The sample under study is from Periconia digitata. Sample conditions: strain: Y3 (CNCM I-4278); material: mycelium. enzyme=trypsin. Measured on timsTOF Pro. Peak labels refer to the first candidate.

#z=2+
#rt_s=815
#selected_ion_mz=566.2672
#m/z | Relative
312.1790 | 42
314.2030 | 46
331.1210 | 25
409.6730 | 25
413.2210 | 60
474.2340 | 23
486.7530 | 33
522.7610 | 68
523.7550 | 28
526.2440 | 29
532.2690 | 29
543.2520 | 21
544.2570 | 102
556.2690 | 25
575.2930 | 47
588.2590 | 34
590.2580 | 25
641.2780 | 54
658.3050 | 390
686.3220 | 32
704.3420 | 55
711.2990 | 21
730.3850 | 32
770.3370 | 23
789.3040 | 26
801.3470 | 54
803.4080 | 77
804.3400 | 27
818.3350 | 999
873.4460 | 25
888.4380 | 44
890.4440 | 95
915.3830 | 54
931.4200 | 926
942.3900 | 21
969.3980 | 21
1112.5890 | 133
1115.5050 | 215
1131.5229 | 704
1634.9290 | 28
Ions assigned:
312.1790 → y2
314.2030 → b3
409.6730 → y6²⁺
413.2210 → y3
474.2340 → b4
522.7610 → y8²⁺
526.2440 → y4-H2O
544.2570 → y4
641.2780 → y5-NH3
658.3050 → y5
818.3350 → y6
931.4200 → y7
Rank 1: SLLC(cam)NMTHR
P(correct): 0.99
Modified residues: carbamidomethylation on C4; Calculated monoisotopic mass: 1130.5325 Da; Error: -11.2 ppm; Intensity explained: 59%; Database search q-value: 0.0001; Protein's organism: Periconia digitata; Residues the ladder does not order: H8-R9
Probably co-isolated: QDSVEDIEAK (2+, m/z 567.27): b3 331.1210, y6 704.3420, y7 803.4080, y8 890.4440